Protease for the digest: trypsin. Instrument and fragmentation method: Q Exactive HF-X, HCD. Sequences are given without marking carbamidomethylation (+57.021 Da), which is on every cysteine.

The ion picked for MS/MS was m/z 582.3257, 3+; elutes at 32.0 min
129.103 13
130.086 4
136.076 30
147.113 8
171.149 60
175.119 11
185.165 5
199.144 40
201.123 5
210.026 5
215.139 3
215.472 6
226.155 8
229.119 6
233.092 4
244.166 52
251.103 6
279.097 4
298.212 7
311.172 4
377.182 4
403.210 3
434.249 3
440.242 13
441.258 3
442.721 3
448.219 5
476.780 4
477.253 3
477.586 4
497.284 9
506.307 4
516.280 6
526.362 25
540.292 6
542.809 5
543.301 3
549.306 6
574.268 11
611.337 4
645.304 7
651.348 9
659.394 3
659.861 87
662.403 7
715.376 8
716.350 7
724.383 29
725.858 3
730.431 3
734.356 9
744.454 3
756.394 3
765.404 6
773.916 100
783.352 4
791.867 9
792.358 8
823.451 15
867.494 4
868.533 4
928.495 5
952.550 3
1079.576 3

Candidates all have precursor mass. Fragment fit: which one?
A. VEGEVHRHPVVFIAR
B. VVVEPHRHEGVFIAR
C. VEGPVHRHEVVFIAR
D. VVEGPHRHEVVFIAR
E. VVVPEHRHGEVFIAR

Best fit: B
b and y ions matched: 5 for A, 12 for B, 5 for C, 5 for D and 10 for E.

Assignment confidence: 99%
Annotation: {"y1": 175.119, "y4": 506.307, "y6": 662.403, "y8": 928.495, "y9(2+)": 542.809, "y10(2+)": 611.337, "y11(2+)": 659.861, "y12(2+)": 724.383, "y13(2+)": 773.916, "y13(3+)": 516.280, "y14(2+)": 823.451, "y14(3+)": 549.306, "b2": 199.144, "b3": 298.212, "y11-17(2+)": 651.348, "y12-18(2+)": 715.376, "y13-17(2+)": 765.404, "a2": 171.149, "internal VE-28": 201.123, "internal VE": 229.119}